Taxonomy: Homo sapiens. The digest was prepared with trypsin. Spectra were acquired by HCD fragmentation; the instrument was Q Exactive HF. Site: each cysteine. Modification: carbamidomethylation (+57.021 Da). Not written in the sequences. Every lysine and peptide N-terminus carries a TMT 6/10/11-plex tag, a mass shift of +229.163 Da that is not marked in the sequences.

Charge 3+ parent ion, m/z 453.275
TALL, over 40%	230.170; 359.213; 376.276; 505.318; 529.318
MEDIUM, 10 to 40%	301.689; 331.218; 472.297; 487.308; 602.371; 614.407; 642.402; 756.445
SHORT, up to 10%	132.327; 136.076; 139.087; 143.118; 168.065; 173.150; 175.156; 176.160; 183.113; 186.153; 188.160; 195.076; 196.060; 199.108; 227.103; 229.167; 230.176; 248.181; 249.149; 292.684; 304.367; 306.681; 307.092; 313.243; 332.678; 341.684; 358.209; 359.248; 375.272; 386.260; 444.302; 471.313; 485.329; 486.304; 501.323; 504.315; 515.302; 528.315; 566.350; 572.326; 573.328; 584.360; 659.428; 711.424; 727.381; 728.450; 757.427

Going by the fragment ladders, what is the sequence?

Given a precursor m/z of 453.275 and a charge of 3+, the neutral mass equals 1356.803 Da.

y ions: C-terminus first, starting mass water plus a proton (19.018):
y1 376.276: +357.258 = K(+229.16)
y2 505.318: +129.042 = E
y3 602.371: +97.053 = P
Spacing between the final y ion and MH+: 755.44 = a stretch that the mass alone does not identify

For the b series, read from the N-terminus and start from a proton (1.007):
b1 359.213: +358.206 = E with the terminal +229.16
b2 472.297: +113.084 = L/I
b3 529.318: +57.021 = G
b4 642.402: +113.084 = L/I
b5 756.445: +114.043 = N
The whole peptide (MH+ - H2O) lies 583.35 above the last b ion, matching a stretch that the mass alone does not identify

Match = ELGLNPEK, mass (calc.) = 1356.802 Da. Telling L from I takes more than these masses.

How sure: 99%
Assigned peaks: 376.276 is y1, 505.318 is y2, 602.371 is y3, 301.689 is y3²⁺, 359.213 is b1, 472.297 is b2, 529.318 is b3, 642.402 is b4, 756.445 is b5, 359.248 is y1-NH3, 487.308 is y2-H2O, 584.360 is y3-H2O, 292.684 is y3-H2O²⁺, 331.218 is a1, 444.302 is a2, 501.323 is a3, 614.407 is a4, 728.450 is a5, 199.108 is internal PE-CO, 227.103 is internal PE, 230.170 is intact tag